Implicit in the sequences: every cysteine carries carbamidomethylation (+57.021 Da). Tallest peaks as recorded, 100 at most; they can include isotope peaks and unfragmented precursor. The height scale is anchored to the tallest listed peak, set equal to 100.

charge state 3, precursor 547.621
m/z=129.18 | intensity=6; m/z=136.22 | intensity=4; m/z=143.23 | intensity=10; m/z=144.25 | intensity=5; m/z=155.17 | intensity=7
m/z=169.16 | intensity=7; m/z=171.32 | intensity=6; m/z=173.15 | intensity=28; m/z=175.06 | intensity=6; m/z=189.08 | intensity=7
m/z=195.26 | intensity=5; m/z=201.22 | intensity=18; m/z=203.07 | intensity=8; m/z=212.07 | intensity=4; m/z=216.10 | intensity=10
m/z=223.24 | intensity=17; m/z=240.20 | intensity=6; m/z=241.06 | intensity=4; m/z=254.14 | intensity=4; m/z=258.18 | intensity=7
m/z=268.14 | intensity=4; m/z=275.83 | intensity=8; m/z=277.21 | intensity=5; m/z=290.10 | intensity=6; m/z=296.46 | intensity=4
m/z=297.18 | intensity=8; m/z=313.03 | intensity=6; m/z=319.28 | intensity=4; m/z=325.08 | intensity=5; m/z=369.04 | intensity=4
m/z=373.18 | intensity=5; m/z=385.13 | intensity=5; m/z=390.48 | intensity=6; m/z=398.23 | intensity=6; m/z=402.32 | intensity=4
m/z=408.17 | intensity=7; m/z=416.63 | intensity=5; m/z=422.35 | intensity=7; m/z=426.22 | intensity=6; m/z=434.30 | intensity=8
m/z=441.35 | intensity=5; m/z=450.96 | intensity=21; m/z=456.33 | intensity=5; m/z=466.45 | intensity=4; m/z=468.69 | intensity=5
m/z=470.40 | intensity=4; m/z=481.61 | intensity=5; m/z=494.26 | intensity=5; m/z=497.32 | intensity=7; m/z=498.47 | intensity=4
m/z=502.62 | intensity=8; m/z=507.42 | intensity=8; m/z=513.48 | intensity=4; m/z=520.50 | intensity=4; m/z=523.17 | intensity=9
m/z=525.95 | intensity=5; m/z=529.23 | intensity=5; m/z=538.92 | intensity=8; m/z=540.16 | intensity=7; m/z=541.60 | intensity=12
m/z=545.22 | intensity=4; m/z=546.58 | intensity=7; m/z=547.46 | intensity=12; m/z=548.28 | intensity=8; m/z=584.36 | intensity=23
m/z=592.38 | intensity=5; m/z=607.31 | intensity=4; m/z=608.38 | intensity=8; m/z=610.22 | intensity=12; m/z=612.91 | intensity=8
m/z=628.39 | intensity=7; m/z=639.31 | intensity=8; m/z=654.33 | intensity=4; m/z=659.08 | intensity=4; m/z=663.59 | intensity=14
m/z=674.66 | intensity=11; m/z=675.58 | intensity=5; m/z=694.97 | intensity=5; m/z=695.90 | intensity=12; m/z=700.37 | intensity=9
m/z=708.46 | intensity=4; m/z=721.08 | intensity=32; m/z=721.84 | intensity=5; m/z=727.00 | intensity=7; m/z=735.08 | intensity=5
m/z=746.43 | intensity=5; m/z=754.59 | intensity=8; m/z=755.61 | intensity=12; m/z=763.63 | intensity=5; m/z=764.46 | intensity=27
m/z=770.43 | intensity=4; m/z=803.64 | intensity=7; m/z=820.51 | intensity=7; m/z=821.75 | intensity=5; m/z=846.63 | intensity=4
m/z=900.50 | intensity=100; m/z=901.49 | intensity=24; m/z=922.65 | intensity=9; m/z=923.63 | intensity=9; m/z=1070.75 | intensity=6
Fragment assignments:
803.64 y6
900.50 y7 +P
450.96 y7^2+
507.42 y8^2+ +I
1070.75 y9 +G
584.36 y10^2+ +P
612.91 y11^2+ +G
663.59 y12^2+ +T
721.08 y13^2+ +D
764.46 y14^2+ +S
201.22 b2 +IS
628.39 b7
755.61 y14-H2O^2+
173.15 a2
674.66 b13-H2O^2+ or y5
901.49 y7 isotope
ID: ISDTGPGIPEELREK, confident, 99%
Modifications: none
Formula: C70H117N19O26
Monoisotopic mass: 1639.8417 Da
Share of listed intensity explained: 40%
Cleavages seen: 9 of 14
Protein's organism: Methylorubrum extorquens
Residues whose order the peaks leave open: E10-K15

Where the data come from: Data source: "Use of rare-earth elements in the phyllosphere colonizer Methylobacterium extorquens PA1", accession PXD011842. Sample source (organism): Methylorubrum extorquens PA1. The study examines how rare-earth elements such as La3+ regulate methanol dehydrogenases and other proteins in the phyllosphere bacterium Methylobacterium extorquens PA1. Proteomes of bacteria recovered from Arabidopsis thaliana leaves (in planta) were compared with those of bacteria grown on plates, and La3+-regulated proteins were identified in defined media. The sample: strain: PA1; material: bacterial cells. The digestion used trypsin. Instrument: Orbitrap Fusion, HCD. Low-resolution MS/MS; allow 0.5 m/z on fragment masses.